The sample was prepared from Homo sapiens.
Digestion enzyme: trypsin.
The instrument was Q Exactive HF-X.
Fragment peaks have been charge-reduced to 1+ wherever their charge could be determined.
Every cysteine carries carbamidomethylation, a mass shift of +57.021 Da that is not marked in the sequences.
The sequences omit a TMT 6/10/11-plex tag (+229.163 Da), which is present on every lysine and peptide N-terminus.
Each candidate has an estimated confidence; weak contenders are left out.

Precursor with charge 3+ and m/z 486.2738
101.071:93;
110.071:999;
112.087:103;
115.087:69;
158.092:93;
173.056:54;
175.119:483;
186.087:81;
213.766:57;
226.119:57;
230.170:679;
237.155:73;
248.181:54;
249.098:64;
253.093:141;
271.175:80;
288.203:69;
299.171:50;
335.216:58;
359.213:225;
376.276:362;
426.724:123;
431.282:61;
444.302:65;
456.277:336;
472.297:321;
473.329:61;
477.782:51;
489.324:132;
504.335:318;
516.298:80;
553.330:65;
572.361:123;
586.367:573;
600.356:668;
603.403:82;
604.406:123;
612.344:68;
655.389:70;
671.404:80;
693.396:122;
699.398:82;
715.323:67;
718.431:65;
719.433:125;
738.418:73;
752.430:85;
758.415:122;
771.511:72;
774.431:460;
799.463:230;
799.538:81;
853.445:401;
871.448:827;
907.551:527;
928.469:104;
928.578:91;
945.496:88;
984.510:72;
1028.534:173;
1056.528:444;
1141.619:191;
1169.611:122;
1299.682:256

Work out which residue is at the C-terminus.
R, that is, arginine.

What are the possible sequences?
SRPEGN[+0.9840]GQLLR, 0.99

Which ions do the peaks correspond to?
mz,ion
175.119,y1
288.203,y2
586.367,y5
758.415,y7
984.510,y9
237.155,b2^2
699.398,b4
871.448,b6
928.469,b7
1056.528,b8
1169.611,b9
158.092,y1-17
271.175,y2-17
456.277,b2-17
553.330,b3-17
853.445,b6-18
671.404,a4
1028.534,a8
1141.619,a9
299.171,internal GQL
101.071,Q immonium
112.087,R-17 immonium
230.170,tag ion